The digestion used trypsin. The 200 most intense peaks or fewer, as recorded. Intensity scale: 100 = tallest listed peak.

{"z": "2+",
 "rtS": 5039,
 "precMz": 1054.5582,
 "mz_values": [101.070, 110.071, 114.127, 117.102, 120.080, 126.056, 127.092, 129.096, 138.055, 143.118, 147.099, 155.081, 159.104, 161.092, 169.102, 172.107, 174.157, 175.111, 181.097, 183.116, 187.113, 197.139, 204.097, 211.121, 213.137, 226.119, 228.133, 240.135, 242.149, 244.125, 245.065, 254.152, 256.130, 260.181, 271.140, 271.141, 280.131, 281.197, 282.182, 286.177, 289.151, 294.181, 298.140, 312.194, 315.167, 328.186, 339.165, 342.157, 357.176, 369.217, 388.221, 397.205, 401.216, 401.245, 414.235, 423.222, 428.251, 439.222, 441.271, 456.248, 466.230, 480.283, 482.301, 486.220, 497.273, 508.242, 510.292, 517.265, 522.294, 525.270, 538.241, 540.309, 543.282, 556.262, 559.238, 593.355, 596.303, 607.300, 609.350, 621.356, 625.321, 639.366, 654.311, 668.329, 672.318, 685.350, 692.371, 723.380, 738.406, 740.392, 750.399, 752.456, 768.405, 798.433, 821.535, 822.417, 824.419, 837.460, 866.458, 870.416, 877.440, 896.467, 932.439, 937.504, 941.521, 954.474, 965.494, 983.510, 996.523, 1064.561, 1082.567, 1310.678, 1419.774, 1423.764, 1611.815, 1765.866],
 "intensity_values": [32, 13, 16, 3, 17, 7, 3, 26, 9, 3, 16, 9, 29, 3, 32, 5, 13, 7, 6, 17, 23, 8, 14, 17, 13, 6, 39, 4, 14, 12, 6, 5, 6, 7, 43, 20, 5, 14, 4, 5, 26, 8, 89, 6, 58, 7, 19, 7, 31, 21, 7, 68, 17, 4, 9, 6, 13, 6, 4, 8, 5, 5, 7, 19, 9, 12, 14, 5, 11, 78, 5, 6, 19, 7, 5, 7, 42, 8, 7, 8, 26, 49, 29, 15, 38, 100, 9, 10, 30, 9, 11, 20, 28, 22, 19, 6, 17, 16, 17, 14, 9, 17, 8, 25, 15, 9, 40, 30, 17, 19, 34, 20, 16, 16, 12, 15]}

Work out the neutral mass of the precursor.
Subtract 1.00728 from the m/z and multiply the result by 2: 2107.102 Da.

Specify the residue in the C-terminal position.
A = alanine.

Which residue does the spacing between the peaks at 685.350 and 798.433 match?
Observed 113.083, residue mass 113.084, matched to leucine or isoleucine (L/I).

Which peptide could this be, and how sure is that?
SVQLDEPTLVLDLPAEVQAA
Assignment confidence: confident, 99%

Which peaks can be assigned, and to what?
101.07  imm. Q
161.09  y(2)
271.14  y(3)-H2O
282.18  int LPA
289.15  y(3)
294.18  int PTL-H2O
298.14  b(3)-NH3
312.19  int PTL
315.17  b(3)
328.19  int VLD
357.18  int QLD
388.22  y(4)
397.21  int DLPA
428.25  b(4)
441.27  int LVLD
486.22  int QLDE
517.27  y(5)
525.27  b(5)-H2O
543.28  b(5)
596.30  int PAEVQA
639.37  int PTLVLD
654.31  b(6)-H2O
668.33  y(7)-NH3
672.32  b(6)
685.35  y(7)
798.43  y(8)
870.42  b(8)
965.49  b(9)-H2O
983.51  b(9)
1064.56  b(10)-H2O
1082.57  b(10)
1310.68  b(12)
1419.77  y(14)-NH3
1423.76  b(13)

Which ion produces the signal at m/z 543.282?
The identity of the m/z 543.282 peak is b(5): the first 5 residues (SVQLD), charge 1+.

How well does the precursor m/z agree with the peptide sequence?
The error is -1.4 ppm relative to the theoretical m/z of 1054.5597.

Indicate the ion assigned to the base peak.
m/z 685.350 is identified as y(7), representing the last 7 residues (PAEVQAA), charge 1+.

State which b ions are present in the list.
b3, b4, b5, b6, b8, b9, b10, b12 and b13.